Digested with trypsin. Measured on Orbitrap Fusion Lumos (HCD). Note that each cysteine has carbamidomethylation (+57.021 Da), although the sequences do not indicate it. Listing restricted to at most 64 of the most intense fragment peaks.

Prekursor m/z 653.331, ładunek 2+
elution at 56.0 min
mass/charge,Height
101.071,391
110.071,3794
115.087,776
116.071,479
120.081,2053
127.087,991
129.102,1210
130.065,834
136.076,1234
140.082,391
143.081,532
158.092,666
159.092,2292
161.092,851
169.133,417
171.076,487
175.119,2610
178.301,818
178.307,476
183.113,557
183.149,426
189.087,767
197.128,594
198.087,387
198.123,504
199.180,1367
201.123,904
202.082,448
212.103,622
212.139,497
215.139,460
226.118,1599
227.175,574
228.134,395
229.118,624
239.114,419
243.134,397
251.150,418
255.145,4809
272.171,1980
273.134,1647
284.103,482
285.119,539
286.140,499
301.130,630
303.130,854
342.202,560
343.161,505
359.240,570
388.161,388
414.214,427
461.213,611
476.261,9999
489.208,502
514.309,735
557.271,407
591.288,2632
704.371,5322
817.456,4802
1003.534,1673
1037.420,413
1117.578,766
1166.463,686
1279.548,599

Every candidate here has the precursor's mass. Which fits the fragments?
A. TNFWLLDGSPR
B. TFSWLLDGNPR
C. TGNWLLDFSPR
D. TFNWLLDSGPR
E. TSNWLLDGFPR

Option E, TSNWLLDGFPR.

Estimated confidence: confident
Peak identities: 120.081 imm(F), 158.092 y1-NH3, 159.092 imm(W), 161.092 a2, 171.076 b2-H2O, 175.119 y1, 189.087 b2, 199.180 int(LL-CO), 201.123 int(LD-CO), 202.082 int(SN), 227.175 int(LL), 229.118 int(LD), 255.145 y2-NH3, 272.171 y2, 273.134 int(NW-CO), 285.119 b3-H2O, 286.140 int(LDG), 301.130 int(NW), 303.130 b3, 342.202 int(LLD), 388.161 int(SNW), 414.214 int(NWL), 461.213 a4, 476.261 y4, 489.208 b4, 591.288 y5, 704.371 y6, 817.456 y7, 1003.534 y8, 1117.578 y9